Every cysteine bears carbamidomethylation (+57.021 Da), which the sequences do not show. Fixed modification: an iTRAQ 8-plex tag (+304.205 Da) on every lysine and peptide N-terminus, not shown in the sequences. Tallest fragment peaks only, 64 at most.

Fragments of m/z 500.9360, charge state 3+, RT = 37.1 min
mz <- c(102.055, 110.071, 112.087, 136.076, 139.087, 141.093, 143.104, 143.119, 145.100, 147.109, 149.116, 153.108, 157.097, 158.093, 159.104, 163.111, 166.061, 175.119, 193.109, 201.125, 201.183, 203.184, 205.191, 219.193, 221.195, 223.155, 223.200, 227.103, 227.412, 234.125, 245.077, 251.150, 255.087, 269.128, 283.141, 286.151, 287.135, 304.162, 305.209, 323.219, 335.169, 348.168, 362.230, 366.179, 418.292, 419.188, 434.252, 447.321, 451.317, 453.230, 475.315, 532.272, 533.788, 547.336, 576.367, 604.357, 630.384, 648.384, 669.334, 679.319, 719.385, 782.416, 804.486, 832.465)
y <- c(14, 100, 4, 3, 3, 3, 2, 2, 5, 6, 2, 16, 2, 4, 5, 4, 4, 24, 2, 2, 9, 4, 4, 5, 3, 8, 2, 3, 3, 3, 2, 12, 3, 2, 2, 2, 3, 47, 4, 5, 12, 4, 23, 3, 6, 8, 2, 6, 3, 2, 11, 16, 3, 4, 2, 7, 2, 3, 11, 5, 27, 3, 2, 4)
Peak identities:
175.119  y1
304.162  y2
419.188  y3
532.272  y4
669.334  y5
335.169  y5^2
782.416  y6
362.230  b1
475.315  b2
604.357  b3
719.385  b4
832.465  b5
158.093  y1-NH3
286.151  y2-H2O
287.135  y2-NH3
447.321  a2
576.367  a3
223.155  LH-CO internal
245.077  ED internal
251.150  LH internal
366.179  DLH internal
102.055  imm(E)
110.071  imm(H)
112.087  imm(R-NH3)
Candidates, best first:
#1 GLEDLHLDER, 99%
Mods: only the fixed ones | Precursor mass error: -1.7 ppm | Share of listed intensity explained: 70% | Cleavages seen: 9 of 9 | Organism: Capra hircus | Residues whose order the peaks leave open: none

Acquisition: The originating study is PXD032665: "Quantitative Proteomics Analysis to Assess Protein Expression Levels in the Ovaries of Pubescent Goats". Biological source: Capra hircus. Experimental condition: strain: Anhui white goat; material: ovary; itraq mix: prepubertal and pubertal ovaries. Proteins were subjected to digestion with trypsin. Spectrometer: Q Exactive HF.